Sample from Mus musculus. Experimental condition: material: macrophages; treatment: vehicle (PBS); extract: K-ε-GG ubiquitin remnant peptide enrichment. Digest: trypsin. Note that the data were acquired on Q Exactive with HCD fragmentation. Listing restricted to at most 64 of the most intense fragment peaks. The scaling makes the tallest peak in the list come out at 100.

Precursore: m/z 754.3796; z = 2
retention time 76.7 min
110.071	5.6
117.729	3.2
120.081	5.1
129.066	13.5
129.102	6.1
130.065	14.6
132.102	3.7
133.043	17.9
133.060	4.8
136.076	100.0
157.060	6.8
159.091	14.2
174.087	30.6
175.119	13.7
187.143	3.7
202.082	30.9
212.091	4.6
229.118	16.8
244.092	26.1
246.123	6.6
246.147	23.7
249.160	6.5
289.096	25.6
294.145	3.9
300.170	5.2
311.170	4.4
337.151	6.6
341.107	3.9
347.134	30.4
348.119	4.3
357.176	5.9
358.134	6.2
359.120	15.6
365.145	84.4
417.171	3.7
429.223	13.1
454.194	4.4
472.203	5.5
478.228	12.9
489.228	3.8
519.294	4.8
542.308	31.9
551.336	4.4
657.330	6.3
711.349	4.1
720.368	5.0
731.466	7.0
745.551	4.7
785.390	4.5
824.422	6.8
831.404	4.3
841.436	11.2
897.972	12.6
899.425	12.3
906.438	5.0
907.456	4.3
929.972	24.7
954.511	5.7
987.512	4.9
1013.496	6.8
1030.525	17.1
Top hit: NSYIK[GG]WLDQNL
Posterior probability: 0.99
Mods: a diglycine remnant of ubiquitin on K5
Error: -1.4 ppm
Backbone bonds with an ion: 8 of 10
Source protein: Neutral cholesterol ester hydrolase 1 (Nceh1, Q8BLF1)
Protein's organism: Mus musculus
Measured neutral mass: 1506.745 Da
Stretches of unproven order: N1-S2, D8-Q9
What each peak is: 132.102 [y1], 136.076 [immonium Y], 159.091 [immonium W], 174.087 [a2], 202.082 [b2], 229.118 [y2-NH3], 244.092 [int DQ], 246.147 [y2], 300.170 [int WL], 337.151 [a3], 347.134 [b3-H2O], 348.119 [b3-NH3], 357.176 [y3-NH3], 358.134 [int DQN], 365.145 [b3], 429.223 [int K[GG]W], 472.203 [y4-NH3], 478.228 [b4], 489.228 [y4], 519.294 [int YIK[GG]], 542.308 [int IK[GG]W], 720.368 [b5], 906.438 [b6], 1013.496 [y7-NH3], 1030.525 [y7]